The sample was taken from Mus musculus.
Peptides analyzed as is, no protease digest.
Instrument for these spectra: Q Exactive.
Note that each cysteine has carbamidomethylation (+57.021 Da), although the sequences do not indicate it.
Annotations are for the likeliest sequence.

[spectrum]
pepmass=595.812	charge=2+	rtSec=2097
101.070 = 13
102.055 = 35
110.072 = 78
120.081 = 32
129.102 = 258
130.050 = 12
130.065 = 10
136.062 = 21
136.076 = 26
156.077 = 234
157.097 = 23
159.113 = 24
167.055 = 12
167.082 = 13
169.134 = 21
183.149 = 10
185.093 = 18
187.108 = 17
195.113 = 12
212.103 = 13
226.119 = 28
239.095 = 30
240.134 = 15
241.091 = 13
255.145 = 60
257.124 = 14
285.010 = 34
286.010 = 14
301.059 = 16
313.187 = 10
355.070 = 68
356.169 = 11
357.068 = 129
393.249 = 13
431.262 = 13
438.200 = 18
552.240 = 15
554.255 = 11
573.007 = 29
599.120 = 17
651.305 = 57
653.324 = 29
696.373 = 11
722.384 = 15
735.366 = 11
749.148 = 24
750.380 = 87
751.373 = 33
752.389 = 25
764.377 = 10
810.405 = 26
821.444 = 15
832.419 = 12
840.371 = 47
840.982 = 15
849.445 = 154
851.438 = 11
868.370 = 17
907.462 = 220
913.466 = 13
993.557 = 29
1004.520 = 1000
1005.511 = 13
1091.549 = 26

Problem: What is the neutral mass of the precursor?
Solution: Taking the proton mass 1.00728 off the m/z and then multiplying by 2 gives 1189.609 Da.

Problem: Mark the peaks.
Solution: imm. E 102.055 | imm. H 110.072 | y1 156.077 | int SP-CO 157.097 | a2 159.113 | int SP-H2O 167.082 | int SP 185.093 | b2 187.108 | int PP 195.113 | int PN 212.103 | y2 255.145 | int NVV 313.187 | int PPNE 438.200 | int PPNEN 552.240 | int PNENV 554.255 | int PPNENV 651.305 | int PNENVV 653.324 | y6 696.373 | y7 810.405 | y8 907.462 | y9 1004.520 | y10 1091.549

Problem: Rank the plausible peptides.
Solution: VSPPNENVVVH
Confidence: firm, 99%

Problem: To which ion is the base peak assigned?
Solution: You are looking at y9 at m/z 1004.520, which corresponds to the last 9 residues (PPNENVVVH), charge 1+.

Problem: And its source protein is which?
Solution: Pancreatic alpha-amylase 2a5 (Amy2a5, P00688), residues 57 to 67 (not unique: other genes encoding it, 2).